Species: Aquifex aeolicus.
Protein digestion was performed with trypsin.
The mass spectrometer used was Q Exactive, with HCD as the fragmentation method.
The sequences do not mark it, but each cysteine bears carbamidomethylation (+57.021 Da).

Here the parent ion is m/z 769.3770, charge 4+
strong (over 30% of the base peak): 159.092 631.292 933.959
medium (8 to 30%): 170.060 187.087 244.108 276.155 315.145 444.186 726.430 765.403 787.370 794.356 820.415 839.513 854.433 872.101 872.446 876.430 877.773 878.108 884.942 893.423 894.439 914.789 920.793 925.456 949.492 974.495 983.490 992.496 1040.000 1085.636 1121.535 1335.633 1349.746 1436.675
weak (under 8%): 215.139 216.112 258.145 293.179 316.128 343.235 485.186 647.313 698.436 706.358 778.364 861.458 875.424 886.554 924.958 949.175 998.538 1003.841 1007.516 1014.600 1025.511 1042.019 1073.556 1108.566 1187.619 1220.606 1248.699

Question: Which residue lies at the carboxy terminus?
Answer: The residue is lysine (K).

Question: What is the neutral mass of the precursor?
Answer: 3073.479 Da; that is (m/z − 1.00728) times 4.

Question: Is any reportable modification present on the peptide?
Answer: None to report.

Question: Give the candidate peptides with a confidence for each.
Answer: AGWEATGWHIVPPVHTDVEVVYPEEEK (0.99)

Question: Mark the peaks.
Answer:
276.16,y2
631.29,y5
794.36,y6
893.42,y7
992.50,y8
1121.54,y9
1220.61,y10
1335.63,y11
1436.68,y12
787.37,y13^2
933.96,y16^2
983.49,y17^2
1108.57,y19^2
820.42,y21^3
877.77,y23^3
920.79,y24^3
315.15,b3
444.19,b4
258.15,y2-18
875.42,y7-18
778.36,y13-18^2
876.43,y15-18^2
924.96,y16-18^2
925.46,y16-17^2
216.11,internal-GW-28
244.11,internal-GW
316.13,internal-WE
485.19,internal-PEEE
647.31,internal-PPVHTD
159.09,imm(W)
878.11,y23^3 iso1

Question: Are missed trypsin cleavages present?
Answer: No, none.

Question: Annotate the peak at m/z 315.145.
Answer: Ion: b3. m/z: 315.145. Corresponds to the first 3 residues (AGW), charge 1+.

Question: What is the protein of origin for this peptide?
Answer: Uncharacterized protein aq_1545 (aq_1545, O67499), residues 270 to 296.